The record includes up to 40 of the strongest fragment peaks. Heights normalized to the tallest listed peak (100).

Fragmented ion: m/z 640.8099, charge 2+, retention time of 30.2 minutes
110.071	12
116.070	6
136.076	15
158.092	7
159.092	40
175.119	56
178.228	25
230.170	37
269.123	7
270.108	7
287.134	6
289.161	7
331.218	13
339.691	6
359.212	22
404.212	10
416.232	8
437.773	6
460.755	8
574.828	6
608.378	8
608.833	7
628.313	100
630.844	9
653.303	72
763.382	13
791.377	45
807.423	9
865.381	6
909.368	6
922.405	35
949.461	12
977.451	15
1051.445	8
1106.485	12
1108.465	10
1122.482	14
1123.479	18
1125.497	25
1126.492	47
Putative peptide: (tmt)-EGPDYWER [99%]
Modifications: a TMT 6/10/11-plex tag on the N-terminus
Elemental formula: C55[13C]4H82N13[15N]O18
Theoretical neutral mass: 1279.6036 Da
Mass error: +1.3 ppm
Cleavages seen: 6 of 7
Measured neutral mass: 1279.605 Da
Order not fixed by the main ion series: P3-D4
Peak labels: 175.119 y1 +R, 653.303 y4 +YWE, 865.381 y6 +PD, 922.405 y7 +G, 359.212 b1 +(tmt)-E, 416.232 b2 +G, 628.313 b4 +PD, 791.377 b5 +Y, 977.451 b6 +W, 158.092 y1-NH3, 287.134 y2-NH3, 331.218 a1, 763.382 a5, 949.461 a6, 270.108 GPD internal, 136.076 Y immonium, 159.092 W immonium, 230.170 cleaved tag

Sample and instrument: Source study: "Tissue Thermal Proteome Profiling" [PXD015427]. Taxonomy: Rattus norvegicus. The digest was prepared with trypsin. Recorded with HCD fragmentation (instrument: Q Exactive).